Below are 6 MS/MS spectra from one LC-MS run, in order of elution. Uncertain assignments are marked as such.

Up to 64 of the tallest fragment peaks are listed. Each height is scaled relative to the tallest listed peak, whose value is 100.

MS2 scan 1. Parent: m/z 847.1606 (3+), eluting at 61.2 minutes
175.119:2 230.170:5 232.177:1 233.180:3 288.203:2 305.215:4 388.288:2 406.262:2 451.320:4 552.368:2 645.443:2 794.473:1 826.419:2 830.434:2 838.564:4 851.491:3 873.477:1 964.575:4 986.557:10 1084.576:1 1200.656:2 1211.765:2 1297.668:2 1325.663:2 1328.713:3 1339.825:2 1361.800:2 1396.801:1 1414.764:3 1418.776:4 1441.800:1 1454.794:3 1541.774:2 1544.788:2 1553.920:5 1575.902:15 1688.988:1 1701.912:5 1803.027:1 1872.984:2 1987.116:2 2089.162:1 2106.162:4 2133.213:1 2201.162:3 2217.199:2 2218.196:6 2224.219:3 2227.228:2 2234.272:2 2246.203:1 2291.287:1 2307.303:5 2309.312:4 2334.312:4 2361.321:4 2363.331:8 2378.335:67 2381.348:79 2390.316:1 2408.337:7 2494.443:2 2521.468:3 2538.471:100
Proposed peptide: (+304.21)-TK(+304.21)PYIQVDIGGGQTK(+304.21) with a sodium ion in place of a proton (+21.982 Da); the site is not settled
Confidence: 40%
Could also be: anything else [60%]
Observed mass: 2538.460 Da
Ions assigned: 1575.902 b8; 1701.912 y13; 964.575 y7; 838.564 b2; 451.320 y1; 305.215 tag ion; 851.491 y6; 1328.713 y10; 1211.765 b5; 1339.825 b6; 552.368 y2; 1200.656 y9; 406.262 b1; 1441.800 y11; 1803.027 b11; 2089.162 b14; 1688.988 b9; 794.473 y5

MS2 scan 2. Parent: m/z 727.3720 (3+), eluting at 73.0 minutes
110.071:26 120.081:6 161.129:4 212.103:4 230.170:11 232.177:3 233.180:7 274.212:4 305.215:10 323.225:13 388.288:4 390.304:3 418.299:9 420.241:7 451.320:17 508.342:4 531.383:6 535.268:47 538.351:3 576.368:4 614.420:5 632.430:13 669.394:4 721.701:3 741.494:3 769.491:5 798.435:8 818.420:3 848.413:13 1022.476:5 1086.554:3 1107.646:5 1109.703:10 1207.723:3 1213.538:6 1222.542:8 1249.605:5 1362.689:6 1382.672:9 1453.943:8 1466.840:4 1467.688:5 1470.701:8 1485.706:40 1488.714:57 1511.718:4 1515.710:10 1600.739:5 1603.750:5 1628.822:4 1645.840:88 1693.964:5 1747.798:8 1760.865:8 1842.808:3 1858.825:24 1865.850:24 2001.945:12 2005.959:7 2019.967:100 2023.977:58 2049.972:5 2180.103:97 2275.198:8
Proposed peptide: (+304.21)-DDPSVINISDEMSK(+304.21) + a sodium ion in place of a proton (+21.982 Da) (site open)
Confidence: 90%
Observed mass: 2179.094 Da
Ions assigned: 2180.103 prec; 1645.840 y12; 535.268 b2; 451.320 y1; 305.215 tag ion; 1382.672 b10; 798.435 y4; 1760.865 y13; 420.241 b1; 1362.689 y9; 1249.605 y8; 1022.476 y6; 669.394 y3; 1511.718 b11; 1628.822 y12-NH3; 538.351 y2; 818.420 b5; 721.701 prec-NH3 3+

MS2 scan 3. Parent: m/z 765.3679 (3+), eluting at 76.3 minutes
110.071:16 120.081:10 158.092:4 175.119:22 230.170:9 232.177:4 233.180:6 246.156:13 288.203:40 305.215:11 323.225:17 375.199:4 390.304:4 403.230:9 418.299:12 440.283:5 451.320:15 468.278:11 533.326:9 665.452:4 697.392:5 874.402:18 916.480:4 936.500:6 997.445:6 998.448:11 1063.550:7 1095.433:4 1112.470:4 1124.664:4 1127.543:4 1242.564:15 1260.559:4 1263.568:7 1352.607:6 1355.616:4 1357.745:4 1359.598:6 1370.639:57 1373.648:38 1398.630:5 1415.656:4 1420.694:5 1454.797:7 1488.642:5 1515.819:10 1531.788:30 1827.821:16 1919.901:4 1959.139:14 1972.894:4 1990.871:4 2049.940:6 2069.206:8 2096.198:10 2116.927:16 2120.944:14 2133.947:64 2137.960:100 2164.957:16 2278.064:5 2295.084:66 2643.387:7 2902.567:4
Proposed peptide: (+304.21)-YPLEEFVTDNQQEEAR + a sodium ion in place of a proton (+21.982 Da) (site open)
Confidence: 40%
Could also be: anything else [60%]
Observed mass: 2293.082 Da
Ions assigned: 175.119 y1; 874.402 y7; 246.156 y2; 305.215 tag ion; 468.278 b1; 120.081 imm. F; 936.500 b5; 1420.694 b9; 440.283 a1; 375.199 y3; 158.092 y1-NH3; 1919.901 b13; 1095.433 y9-NH3

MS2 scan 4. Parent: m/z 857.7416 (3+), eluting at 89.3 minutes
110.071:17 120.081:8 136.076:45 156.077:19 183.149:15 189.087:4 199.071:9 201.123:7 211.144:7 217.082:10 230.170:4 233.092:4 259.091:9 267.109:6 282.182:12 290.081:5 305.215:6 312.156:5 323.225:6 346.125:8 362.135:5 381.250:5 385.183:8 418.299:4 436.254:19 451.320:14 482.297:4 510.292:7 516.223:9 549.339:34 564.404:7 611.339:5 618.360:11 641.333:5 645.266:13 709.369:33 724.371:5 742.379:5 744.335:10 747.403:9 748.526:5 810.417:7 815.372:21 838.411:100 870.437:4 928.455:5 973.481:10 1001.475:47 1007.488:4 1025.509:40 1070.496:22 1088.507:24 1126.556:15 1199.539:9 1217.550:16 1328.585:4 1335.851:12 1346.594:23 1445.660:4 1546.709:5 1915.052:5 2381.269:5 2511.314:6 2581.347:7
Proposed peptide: (+304.21)-MIC(+57.02)EYSEEVTPIAVEMTQH
Confidence: 99%
Theoretical neutral mass: 2570.2027 Da
Observed mass: 2570.203 Da
Peptide ends: one end was not made by the enzyme
Order taken from the database: T17-Q18
Ions assigned: 838.411 b4; 1001.475 b5; 136.076 imm. Y; 1025.509 y9; 549.339 b2; 709.369 b3; 1088.507 b6; 1346.594 b8; 1070.496 b6-H2O; 815.372 y7; 436.254 b1; 156.077 y1; 110.071 imm. H; 1217.550 b7; 1126.556 y10; 183.149 int. PI-CO; 645.266 y5; 282.182 int. PIA; 744.335 y6; 217.082 int. SE; 973.481 a5; 199.071 int. SE-H2O; 1199.539 b7-H2O; 516.223 y4; 259.091 int. EE; 385.183 y3; 346.125 int. SEE; 810.417 a4; 510.292 int. PIAVE; 211.144 int. PI; 201.123 int. VT; 267.109 y2-NH3; 305.215 tag ion; 381.250 int. PIAV; 362.135 int. EMT; 928.455 y8; 290.081 int. C(+57.02)E; 1546.709 b10; 641.333 int. PIAVEM; 1445.660 b9; 1007.488 y9-H2O; 1328.585 b8-H2O; 189.087 int. SE-CO

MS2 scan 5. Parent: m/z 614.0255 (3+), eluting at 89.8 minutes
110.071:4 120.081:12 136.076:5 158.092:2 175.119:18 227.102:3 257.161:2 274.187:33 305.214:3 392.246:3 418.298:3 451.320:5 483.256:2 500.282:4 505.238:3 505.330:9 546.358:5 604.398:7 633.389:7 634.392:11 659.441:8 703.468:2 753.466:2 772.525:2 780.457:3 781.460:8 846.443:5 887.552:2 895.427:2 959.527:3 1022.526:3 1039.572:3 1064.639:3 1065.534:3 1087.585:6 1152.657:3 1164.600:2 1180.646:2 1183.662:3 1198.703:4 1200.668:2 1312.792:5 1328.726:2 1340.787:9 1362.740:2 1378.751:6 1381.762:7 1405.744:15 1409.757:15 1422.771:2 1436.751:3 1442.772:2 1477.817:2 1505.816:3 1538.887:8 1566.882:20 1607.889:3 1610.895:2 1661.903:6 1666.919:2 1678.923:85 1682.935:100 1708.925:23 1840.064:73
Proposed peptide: none found
Observed mass: 1839.055 Da

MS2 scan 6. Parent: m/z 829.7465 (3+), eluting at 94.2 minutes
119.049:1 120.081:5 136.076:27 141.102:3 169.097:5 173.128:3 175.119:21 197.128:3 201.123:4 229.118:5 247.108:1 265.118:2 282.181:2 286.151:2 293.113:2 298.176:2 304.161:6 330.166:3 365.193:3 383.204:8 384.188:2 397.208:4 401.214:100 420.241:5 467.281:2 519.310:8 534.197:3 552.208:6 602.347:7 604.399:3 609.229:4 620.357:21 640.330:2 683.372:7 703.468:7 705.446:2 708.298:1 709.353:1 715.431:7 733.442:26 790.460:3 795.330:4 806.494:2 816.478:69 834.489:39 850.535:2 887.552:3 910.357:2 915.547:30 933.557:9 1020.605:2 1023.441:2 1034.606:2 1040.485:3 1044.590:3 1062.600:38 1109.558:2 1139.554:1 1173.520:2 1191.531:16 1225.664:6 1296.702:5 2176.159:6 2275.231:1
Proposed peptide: (+304.21)-DVTLTVEYAPALDSVGC(+47.98)PER
Confidence: 90%
Theoretical neutral mass: 2486.2171 Da
Observed mass: 2486.218 Da
Order taken from the database: P10-A11
Ions assigned: 401.214 y3; 816.478 b5-H2O; 834.489 b5; 1062.600 b7; 915.547 b6-H2O; 136.076 imm. Y; 733.442 b4; 620.357 b3; 175.119 y1; 1191.531 y11; 933.557 b6; 519.310 b2; 383.204 y3-H2O; 715.431 b4-H2O; 602.347 b3-H2O; 304.161 y2; 1225.664 b8; 552.208 y4; 229.118 int. VE; 169.097 int. AP; 1296.702 b9; 420.241 b1; 397.208 int. PALD; 795.330 y7; 201.123 int. VT; 609.229 y5; 173.128 int. VT-CO; 330.166 int. TVE; 141.102 int. AP-CO; 1044.590 b7-H2O; 534.197 y4-H2O; 384.188 y3-NH3; 286.151 y2-H2O; 265.118 int. EY-CO; 705.446 a4; 1173.520 y11-H2O; 910.357 y8; 1023.441 y9; 806.494 a5; 282.181 int. PAL; 1034.606 a7; 293.113 int. EY; 708.298 y6

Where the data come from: The sample material stems from Rattus norvegicus. enzyme=trypsin. The instrument was Q Exactive HF.